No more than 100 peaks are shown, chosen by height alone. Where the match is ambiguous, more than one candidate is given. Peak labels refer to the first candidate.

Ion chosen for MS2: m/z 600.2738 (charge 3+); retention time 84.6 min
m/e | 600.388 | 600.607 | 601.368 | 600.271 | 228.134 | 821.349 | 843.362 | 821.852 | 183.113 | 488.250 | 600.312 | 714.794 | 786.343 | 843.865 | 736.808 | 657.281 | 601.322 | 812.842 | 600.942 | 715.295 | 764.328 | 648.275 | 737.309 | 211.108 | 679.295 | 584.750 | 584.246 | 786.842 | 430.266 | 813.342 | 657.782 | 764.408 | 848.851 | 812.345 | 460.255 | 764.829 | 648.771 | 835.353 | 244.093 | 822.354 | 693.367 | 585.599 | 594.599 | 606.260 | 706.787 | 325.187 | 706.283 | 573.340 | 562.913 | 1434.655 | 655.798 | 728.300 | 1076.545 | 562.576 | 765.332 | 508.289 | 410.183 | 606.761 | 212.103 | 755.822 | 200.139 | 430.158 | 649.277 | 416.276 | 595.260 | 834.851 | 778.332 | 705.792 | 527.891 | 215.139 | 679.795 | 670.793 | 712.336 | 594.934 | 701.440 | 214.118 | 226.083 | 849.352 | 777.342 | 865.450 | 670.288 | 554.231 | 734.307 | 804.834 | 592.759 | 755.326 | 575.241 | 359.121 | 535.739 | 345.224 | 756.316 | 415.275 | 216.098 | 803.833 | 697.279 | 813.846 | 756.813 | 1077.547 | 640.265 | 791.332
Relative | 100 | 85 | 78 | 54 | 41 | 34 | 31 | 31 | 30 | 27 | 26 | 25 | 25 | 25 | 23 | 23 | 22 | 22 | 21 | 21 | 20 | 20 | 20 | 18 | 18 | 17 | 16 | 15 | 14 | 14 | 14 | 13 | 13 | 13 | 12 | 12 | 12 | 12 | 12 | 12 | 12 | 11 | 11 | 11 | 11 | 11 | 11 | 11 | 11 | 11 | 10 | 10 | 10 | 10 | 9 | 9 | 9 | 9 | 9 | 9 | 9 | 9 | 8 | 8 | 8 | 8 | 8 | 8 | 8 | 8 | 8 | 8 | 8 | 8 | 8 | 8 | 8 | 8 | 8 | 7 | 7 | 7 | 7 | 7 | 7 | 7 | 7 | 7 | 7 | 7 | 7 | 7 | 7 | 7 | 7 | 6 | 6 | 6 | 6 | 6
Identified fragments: 345.224 y3 | 508.289 y4 | 693.367 y6 | 764.408 y7 | 865.450 y8 | 1076.545 y10 | 679.295 y12²⁺ | 736.808 y13²⁺ | 786.343 y14²⁺ | 843.362 y15²⁺ | 562.576 y15³⁺ | 228.134 b2 | 670.288 y12-H2O²⁺ | 728.300 y13-NH3²⁺ | 777.342 y14-H2O²⁺ | 834.851 y15-NH3²⁺ | 211.108 b2-NH3 | 200.139 a2 | 594.599 precursor-NH3³⁺ | 600.271 precursor³⁺ | 562.913 y15³⁺ 13C | 594.934 precursor-NH3³⁺ 13C | 600.607 precursor³⁺ 13C | 600.942 precursor³⁺ 13C2 | 670.793 y12-H2O²⁺ 13C | 679.795 y12²⁺ 13C | 737.309 y13²⁺ 13C | 786.842 y14²⁺ 13C | 835.353 y15-NH3²⁺ 13C | 843.865 y15²⁺ 13C | 1077.547 y10 13C
Sequence: LNVDENPNTAGQYGIR plus a calcium ion in place of two protons (+37.947 Da), site not determined, 90%
From protein: Thioredoxin 2 (trx2, Q8KE49); Residues: 59-74; Species: Chlorobaculum tepidum; Neutral mass: 1797.800 Da

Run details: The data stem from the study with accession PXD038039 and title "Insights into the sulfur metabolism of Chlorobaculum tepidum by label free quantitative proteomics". Sample species: Chlorobaculum tepidum TLS. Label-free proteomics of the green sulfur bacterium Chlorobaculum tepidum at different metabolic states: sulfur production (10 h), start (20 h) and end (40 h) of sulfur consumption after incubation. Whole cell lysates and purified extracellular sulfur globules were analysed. Conditions of this sample: material: whole cell lysate; time: 40 hours post incubation. Proteolytic enzyme: trypsin. Which fragmentation method? HCD.